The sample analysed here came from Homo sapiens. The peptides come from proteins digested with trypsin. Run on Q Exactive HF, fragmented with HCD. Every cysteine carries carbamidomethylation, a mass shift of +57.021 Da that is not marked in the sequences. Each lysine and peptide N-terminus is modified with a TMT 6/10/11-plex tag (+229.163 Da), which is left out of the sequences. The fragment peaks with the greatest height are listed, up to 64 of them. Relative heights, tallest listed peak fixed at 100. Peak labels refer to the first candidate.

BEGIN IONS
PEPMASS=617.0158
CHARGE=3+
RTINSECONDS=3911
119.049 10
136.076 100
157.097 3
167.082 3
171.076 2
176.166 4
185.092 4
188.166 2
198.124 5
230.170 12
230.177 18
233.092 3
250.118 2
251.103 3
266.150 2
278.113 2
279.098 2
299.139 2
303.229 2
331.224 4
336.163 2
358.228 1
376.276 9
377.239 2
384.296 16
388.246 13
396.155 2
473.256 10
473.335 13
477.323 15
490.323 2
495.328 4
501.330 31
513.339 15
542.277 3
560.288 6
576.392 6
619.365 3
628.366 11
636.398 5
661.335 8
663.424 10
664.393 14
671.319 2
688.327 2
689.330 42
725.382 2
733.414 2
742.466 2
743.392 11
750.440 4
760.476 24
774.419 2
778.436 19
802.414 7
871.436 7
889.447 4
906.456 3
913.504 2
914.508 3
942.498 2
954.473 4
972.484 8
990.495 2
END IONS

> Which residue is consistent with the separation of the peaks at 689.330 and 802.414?
The spacing comes out at 113.084. That corresponds to leucine or isoleucine (L/I), residue mass 113.084.

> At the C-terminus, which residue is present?
K, that is, lysine.

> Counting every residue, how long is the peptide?
The peptide has 14 residues.

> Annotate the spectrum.
376.276 y1, 477.323 y2, 576.392 y3, 663.424 y4, 760.476 y5, 358.228 b2, 473.256 b3, 560.288 b4, 689.330 b5, 802.414 b6, 889.447 b7, 990.495 b8, 742.466 y5-H2O, 542.277 b4-H2O, 671.319 b5-H2O, 871.436 b7-H2O, 972.484 b8-H2O, 661.335 a5, 774.419 a6, 230.170 tag ion

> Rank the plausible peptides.
1) GADSELSTVPSVTK (very strong)

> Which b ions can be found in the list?
b2, b3, b4, b5, b6, b7 and b8.

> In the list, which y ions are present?
y1, y2, y3, y4 and y5.